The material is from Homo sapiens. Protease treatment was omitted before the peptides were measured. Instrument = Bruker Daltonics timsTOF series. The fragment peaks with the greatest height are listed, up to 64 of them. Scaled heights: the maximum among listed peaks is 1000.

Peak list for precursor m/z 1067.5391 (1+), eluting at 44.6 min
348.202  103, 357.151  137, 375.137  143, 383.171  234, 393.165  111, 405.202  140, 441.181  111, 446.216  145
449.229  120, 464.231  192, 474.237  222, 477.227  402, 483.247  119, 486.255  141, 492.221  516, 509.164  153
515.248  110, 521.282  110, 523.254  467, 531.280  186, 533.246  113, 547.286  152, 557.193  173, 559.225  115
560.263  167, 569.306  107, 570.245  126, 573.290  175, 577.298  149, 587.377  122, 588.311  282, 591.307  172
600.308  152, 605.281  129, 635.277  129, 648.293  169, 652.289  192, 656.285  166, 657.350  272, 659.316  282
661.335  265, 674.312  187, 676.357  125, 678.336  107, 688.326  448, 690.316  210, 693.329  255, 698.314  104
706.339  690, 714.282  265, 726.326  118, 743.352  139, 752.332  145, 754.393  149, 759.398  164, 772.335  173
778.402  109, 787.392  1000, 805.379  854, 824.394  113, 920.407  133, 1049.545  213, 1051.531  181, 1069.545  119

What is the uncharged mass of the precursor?
Neutral mass = 1 × (m/z − 1.00728) = 1066.532 Da.

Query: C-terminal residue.
L/I = leucine or isoleucine.

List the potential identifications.
AEIYQTVML
Confidence in the match: confident
Not ruled out: none

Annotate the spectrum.
- y5, 591.307
- y6, 754.393
- b4, 477.227
- b5, 605.281
- b6, 706.339
- b7, 805.379
- y5-H2O, 573.290
- b6-H2O, 688.326
- b7-H2O, 787.392
- a4, 449.229
- a6, 678.336
- precursor-H2O, 1049.545
- internal YQT, 393.165
- internal IYQ, 405.202

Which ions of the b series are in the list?
b4, b5, b6 and b7.

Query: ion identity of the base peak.
The ion b7-H2O gives the peak at m/z 787.392; it corresponds to the first 7 residues (AEIYQTV), charge 1+ after loss of water.

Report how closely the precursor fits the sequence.
With a calculated m/z of 1067.5442, the error comes to -4.7 ppm.